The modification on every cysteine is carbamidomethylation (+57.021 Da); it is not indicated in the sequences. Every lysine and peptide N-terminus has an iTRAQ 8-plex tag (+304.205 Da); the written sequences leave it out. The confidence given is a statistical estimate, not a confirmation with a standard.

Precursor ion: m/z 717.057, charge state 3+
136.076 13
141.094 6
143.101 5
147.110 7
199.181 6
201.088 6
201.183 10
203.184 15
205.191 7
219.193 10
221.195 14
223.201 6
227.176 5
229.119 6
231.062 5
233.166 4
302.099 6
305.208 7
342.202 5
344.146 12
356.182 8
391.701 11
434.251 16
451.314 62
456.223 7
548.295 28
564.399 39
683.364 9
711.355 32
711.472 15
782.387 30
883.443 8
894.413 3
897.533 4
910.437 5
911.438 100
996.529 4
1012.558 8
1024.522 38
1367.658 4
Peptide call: ENYAELLDDAFLK (confidence 99%)
Modifications: only the fixed ones | Chemical formula: C84[13C]14H153N21[15N]2O30 | Calculated monoisotopic mass: 2148.1564 Da | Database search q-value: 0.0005 | Observed mass: 2148.149 Da | Residues whose order the peaks leave open: none
Fragment assignments: Imm-Y = 136.076; internal LL-CO = 199.181; internal AE = 201.088; internal LL = 227.176; internal LD = 229.119; internal DD = 231.062; internal DDA = 302.099; whole tag = 305.208; internal LLD = 342.202; internal LDD = 344.146; b1 = 434.251; y1 = 451.314; b2 = 548.295; y2 = 564.399; a3 = 683.364; b3 = 711.355; y3 = 711.472; b4 = 782.387; a5 = 883.443; b5-NH3 = 894.413; y5 = 897.533; b5 = 911.438; a6 = 996.529; y6 = 1012.558; b6 = 1024.522; b9 = 1367.658

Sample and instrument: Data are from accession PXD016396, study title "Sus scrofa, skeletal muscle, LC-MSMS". The sample comes from Sus scrofa domesticus. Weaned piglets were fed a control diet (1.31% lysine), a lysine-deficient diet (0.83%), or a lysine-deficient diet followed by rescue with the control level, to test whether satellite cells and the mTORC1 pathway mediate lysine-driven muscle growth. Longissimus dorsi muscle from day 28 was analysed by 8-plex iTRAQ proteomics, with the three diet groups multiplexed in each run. Sample details: run type: fraction series; strain: Duroc x Landrace x Large White crossbred; material: longissimus dorsi skeletal muscle; multiplexed diets: control (1.31% lysine), lysine deficiency (0.83% lysine), lysine rescue, pooled reference; fraction: 10. Cleavage enzyme: trypsin. Instrument = Orbitrap Fusion; fragmentation = HCD.